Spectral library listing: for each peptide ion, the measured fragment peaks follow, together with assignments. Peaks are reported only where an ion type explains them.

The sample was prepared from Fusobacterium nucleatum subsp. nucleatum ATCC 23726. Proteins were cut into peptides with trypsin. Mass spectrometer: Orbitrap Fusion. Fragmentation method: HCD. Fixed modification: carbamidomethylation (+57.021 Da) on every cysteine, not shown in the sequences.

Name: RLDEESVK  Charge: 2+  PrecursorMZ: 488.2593
102.055 7 E immonium
129.102 51 y1-H2O+
130.086 60 y1-NH3+
147.113 70 y1+
246.182 13 y2+
270.193 5 b2+
333.214 10 y3+
368.194 5 b3-NH3+
385.220 34 b3+
479.254 5 prec-H2O++
479.748 5 prec-NH3++
486.268 5 a4+
497.236 4 b4-NH3+
514.263 33 b4+
591.299 3 y5+
615.310 16 a5+
626.279 7 b5-NH3+
643.306 54 b5+
702.343 41 a6+
712.327 41 b6-H2O+
730.338 100 b6+
801.411 74 a7+
811.397 4 b7-H2O+
819.412 3 y7+
829.407 22 b7+
Estimated probability: 0.99

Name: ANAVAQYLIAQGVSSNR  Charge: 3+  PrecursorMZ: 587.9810
158.092 7 a2+
169.061 11 b2-NH3+
175.119 13 y1+
186.087 46 b2+
200.103 26 int. AQ
257.125 42 b3+
277.155 10 int. YL
328.198 7 a4+
339.167 8 b4-NH3+
356.193 10 b4+
363.167 17 int. AQY
365.186 12 y7-H2O++
376.194 11 y3+
405.214 7 int. QYL
446.200 8 y4-NH3+
463.227 53 y4+
476.251 10 int. AQYL
555.289 9 b6+
562.295 18 y5+
619.316 100 y6+
701.326 12 b7-NH3+
718.353 13 b7+
730.349 18 y7-NH3+
747.375 44 y7+
801.387 8 y8-NH3+
814.413 7 b8-NH3+
818.412 70 y8+
831.437 7 b8+
931.496 36 y9+
1044.581 12 y10+
1207.643 9 y11+
Estimated probability: 0.99

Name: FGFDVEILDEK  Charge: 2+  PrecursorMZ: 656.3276
120.081 100 F immonium
129.102 8 y1-H2O+
130.086 4 y1-NH3+
147.113 9 y1+
177.102 14 a2+
187.108 5 int. DV-CO
205.098 18 b2+
215.103 6 int. DV
215.139 4 int. EI-CO
229.119 8 int. VE
235.108 4 int. FD-CO
243.134 3 int. EI
245.077 4 int. DE
258.145 14 y2-H2O+
263.103 8 int. FD
276.156 16 y2+
320.125 8 int. GFD
342.203 6 int. VEI
344.146 14 int. DVE
358.162 4 int. LDE
391.184 14 y3+
457.230 6 int. DVEI
467.194 6 b4+
491.215 4 int. FDVE
504.268 16 y4+
617.352 11 y5+
746.395 10 y6+
845.464 8 y7+
960.491 9 y8+
1164.580 4 y10+
Estimated probability: 0.99